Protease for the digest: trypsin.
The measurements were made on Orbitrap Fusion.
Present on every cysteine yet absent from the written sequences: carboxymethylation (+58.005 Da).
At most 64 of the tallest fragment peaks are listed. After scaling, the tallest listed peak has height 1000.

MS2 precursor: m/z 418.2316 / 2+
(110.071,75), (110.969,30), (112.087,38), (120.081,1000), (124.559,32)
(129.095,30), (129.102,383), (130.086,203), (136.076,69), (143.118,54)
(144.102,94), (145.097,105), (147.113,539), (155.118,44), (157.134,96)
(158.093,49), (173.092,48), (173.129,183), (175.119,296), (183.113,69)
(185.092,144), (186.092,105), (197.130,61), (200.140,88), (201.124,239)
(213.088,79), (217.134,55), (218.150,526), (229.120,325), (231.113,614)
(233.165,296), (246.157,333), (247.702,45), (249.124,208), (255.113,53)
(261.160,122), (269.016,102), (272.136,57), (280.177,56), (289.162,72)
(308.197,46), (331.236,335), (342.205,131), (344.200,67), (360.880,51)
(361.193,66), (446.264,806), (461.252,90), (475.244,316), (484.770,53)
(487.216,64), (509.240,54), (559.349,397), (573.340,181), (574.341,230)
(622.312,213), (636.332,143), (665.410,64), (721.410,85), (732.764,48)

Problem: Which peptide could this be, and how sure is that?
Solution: EFIDLAK (confidence 0.95)

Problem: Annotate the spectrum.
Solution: 120.081 -> imm. F; 129.102 -> y1-H2O; 130.086 -> y1-NH3; 147.113 -> y1; 200.140 -> y2-H2O; 201.124 -> y2-NH3; 218.150 -> y2; 229.120 -> internal-ID; 233.165 -> internal-FI-CO; 249.124 -> a2; 261.160 -> internal-FI; 280.177 -> y5 2+; 331.236 -> y3; 342.205 -> internal-IDL; 446.264 -> y4; 487.216 -> b4-H2O; 559.349 -> y5

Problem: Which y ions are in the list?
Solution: y1, y2, y3, y4 and y5.

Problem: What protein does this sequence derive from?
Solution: Rho GTPase-activating protein 29 (ARHGAP29, Q52LW3), residues 762 to 768.

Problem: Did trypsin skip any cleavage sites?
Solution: There are none.

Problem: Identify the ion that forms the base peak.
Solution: That's imm. F at m/z 120.081, in other words the immonium ion of phenylalanine.